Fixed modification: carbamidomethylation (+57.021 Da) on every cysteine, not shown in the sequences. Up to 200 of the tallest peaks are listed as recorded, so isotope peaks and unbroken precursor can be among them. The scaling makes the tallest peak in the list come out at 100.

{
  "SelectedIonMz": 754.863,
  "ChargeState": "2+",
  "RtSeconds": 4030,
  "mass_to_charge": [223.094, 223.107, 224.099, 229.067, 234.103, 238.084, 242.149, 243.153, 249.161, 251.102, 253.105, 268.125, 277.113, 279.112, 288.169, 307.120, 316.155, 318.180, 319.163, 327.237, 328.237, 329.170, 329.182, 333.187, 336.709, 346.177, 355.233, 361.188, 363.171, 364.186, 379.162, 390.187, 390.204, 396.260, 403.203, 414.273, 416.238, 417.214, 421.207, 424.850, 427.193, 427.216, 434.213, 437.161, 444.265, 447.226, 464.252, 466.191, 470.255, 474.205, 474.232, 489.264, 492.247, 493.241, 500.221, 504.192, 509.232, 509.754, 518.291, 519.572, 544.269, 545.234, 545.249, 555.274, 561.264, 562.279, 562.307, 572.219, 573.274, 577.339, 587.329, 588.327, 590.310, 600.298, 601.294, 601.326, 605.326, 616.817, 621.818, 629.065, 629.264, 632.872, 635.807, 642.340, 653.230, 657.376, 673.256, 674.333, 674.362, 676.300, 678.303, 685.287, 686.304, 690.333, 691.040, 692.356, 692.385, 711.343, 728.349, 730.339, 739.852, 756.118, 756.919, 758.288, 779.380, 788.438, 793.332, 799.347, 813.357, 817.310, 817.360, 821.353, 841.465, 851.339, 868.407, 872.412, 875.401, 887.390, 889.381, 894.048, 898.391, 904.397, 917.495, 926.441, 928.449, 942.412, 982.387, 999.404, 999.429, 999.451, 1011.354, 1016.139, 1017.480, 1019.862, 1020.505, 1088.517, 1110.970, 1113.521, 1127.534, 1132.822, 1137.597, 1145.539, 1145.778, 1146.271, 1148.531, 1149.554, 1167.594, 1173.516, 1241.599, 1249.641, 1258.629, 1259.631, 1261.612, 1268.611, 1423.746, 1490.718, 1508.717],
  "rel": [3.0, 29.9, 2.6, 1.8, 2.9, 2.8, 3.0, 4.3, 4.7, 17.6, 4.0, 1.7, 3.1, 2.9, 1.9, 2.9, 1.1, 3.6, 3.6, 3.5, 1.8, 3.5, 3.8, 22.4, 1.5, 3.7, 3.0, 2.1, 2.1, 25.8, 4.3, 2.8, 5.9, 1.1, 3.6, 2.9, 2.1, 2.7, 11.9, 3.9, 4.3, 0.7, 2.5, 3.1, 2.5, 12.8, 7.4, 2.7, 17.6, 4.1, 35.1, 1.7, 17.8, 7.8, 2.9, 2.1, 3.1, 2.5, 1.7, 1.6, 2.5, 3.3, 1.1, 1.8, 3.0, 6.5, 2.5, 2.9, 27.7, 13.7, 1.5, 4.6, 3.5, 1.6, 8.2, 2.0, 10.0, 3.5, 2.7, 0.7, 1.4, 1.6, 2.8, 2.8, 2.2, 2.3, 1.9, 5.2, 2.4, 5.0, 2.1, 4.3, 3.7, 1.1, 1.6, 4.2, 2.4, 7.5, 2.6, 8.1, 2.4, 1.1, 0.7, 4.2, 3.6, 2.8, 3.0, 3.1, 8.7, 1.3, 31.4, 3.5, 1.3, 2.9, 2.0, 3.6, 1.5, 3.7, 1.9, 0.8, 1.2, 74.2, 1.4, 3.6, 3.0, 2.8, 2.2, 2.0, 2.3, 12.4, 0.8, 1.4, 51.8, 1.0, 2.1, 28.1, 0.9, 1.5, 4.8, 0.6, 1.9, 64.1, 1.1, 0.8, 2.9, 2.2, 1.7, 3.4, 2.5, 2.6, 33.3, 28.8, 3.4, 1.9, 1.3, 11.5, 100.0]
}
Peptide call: SYLGAISSEMHWK (confidence 0.50) / SYLGALSSEMHWK (confidence 0.50)
Mass alone cannot separate the I and L versions.
Measured neutral mass: 1507.711 Da
Explained peaks, taking the likeliest candidate:
precursor 1508.717
y7 904.397
y10 1145.539
y8 1017.480
b5-H2O 474.232
y11 1258.629
y6 817.360
a2 223.107
y11 M+1 1259.631
y9 1088.517
y10++ 573.274
b3 364.186
y2 333.187
b5 492.247
b2 251.102
y3 470.255
y8-H2O 999.451
b4 421.207
b6 605.326
y4 601.294
y5 730.339
y12++ 711.343
a5 464.252
y10-H2O 1127.534
b7 692.356
internal-GAIS 329.182
b3-H2O 346.177
b4-H2O 403.203
b8 779.380
y6-H2O 799.347
internal-LGAI 355.233
internal-LGA 242.149
y11-NH3 1241.599
b7-H2O 674.362
b6-H2O 587.329

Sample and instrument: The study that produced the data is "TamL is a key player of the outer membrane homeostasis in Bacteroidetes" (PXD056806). Sampled organism(s): Flavobacterium johnsoniae. Experimental condition: medium: CYE medium. The proteins underwent trypsin digestion. The spectra were recorded on timsTOF Pro.